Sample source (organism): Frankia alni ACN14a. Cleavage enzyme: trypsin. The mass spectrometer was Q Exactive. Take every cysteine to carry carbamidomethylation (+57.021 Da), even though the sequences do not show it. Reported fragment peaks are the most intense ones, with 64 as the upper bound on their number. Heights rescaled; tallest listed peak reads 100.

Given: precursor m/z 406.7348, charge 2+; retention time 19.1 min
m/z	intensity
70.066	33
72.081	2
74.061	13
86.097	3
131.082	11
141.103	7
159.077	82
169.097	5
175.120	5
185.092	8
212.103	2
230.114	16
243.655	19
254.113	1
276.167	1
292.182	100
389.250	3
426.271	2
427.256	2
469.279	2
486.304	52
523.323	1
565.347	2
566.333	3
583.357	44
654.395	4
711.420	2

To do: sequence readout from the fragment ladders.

Precursor neutral mass is 811.455 Da (m/z 406.7348, charge state 2+).

y ladder (C-terminus first), start = water + proton (19.018):
y1 175.120: +156.102 = R
y2 276.167: +101.047 = T
y3 389.250: +113.083 = L/I
y4 486.304: +97.054 = P
y5 583.357: +97.053 = P
y6 654.395: +71.038 = A
y7 711.420: +57.025 = G
Between the last y ion and the whole peptide (MH+): 101.04 = T

Take a proton (1.007) as the start and read the b series from the N-terminus:
b2 159.077: +158.070 = a gap that could be A + S, or G + T
b3 230.114: +71.037 = A

The matching sequence is TGAPPLTR, which has a calculated mass of 811.455 Da. The mass differences alone cannot distinguish L from I.

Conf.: very high, 99%
Fragment ions:
immonium P: 70.066
a1: 74.061
immonium L/I: 86.097
a2: 131.082
int AP-CO: 141.103
b2: 159.077
int AP: 169.097
y1: 175.120
b3-H2O: 212.103
b3: 230.114
y4 2+: 243.655
y2: 276.167
y5 2+: 292.182
y3: 389.250
y4-NH3: 469.279
y4: 486.304
y5-H2O: 565.347
y5-NH3: 566.333
y5: 583.357
y6: 654.395
y7: 711.420